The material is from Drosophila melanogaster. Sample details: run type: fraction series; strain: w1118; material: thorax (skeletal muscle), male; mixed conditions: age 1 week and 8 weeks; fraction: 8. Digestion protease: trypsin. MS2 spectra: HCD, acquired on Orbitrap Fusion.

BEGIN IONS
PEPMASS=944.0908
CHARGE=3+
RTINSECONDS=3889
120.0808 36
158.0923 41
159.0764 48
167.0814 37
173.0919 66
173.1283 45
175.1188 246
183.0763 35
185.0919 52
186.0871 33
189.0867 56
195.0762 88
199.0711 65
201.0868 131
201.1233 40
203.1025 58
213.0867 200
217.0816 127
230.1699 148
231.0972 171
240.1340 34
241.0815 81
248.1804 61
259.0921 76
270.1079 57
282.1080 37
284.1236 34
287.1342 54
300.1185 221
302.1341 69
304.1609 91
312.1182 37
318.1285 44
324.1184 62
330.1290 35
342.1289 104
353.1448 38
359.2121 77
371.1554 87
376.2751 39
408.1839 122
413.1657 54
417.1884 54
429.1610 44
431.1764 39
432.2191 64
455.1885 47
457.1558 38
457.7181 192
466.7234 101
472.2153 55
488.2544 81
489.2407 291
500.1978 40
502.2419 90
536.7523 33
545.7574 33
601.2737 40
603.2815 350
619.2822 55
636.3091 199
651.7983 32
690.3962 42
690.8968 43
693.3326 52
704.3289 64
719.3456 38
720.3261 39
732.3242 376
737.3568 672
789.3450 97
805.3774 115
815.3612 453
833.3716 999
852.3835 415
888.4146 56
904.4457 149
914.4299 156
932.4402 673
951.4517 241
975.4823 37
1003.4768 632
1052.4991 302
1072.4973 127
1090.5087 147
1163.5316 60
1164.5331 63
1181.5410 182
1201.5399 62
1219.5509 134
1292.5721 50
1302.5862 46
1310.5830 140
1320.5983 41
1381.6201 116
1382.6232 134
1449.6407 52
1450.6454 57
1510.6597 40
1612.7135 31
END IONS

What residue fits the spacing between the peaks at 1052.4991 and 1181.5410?
The observed gap, 129.0419, agrees with the residue mass of glutamate (E), 129.0426.

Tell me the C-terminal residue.
The residue is arginine (R).

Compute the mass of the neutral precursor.
2829.251 Da, the result of (m/z minus 1.00728) times 3.

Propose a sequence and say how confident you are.
[TMT6plex]-EEDETVASETEAEETVDTFGQER (almost certain, 99%)

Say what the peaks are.
m/z 175.12: y1
m/z 304.16: y2
m/z 432.22: y3
m/z 489.24: y4
m/z 636.31: y5
m/z 737.36: y6
m/z 852.38: y7
m/z 951.45: y8
m/z 1052.50: y9
m/z 1181.54: y10
m/z 1310.58: y11
m/z 1381.62: y12
m/z 1510.66: y13
m/z 359.21: b1
m/z 488.25: b2
m/z 603.28: b3
m/z 732.32: b4
m/z 833.37: b5
m/z 932.44: b6
m/z 1003.48: b7
m/z 1090.51: b8
m/z 1219.55: b9
m/z 1320.60: b10
m/z 1449.64: b11
m/z 158.09: y1-NH3
m/z 287.13: y2-NH3
m/z 472.22: y4-NH3
m/z 619.28: y5-NH3
m/z 719.35: y6-H2O
m/z 720.33: y6-NH3
m/z 1163.53: y10-H2O
m/z 1292.57: y11-H2O
m/z 815.36: b5-H2O
m/z 914.43: b6-H2O
m/z 1072.50: b8-H2O
m/z 1201.54: b9-H2O
m/z 1302.59: b10-H2O
m/z 704.33: a4
m/z 805.38: a5
m/z 904.45: a6
m/z 975.48: a7
m/z 159.08: int. AS
m/z 173.09: int. EA-CO
m/z 173.13: int. TV-CO
m/z 183.08: int. EA-H2O
m/z 186.09: int. GQ
m/z 189.09: int. SE-CO
m/z 199.07: int. SE-H2O
m/z 201.09: int. EA
m/z 201.12: int. TV
m/z 203.10: int. ET-CO
m/z 213.09: int. ET-H2O
m/z 217.08: int. SE
m/z 231.10: int. ET
m/z 241.08: int. EE-H2O
m/z 259.09: int. EE
m/z 284.12: int. TEA-H2O
m/z 300.12: int. SET-H2O
m/z 302.13: int. TEA
m/z 312.12: int. EAE-H2O
m/z 318.13: int. SET
m/z 330.13: int. EAE
m/z 431.18: int. ETEA
m/z 120.08: imm(F)
m/z 230.17: whole tag
m/z 1164.53: y10-H2O M+1
m/z 1382.62: y12 M+1
m/z 1450.65: b11 M+1

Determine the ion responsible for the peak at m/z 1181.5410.
m/z 1181.5410: y10, the last 10 residues (ETVDTFGQER), charge 1+.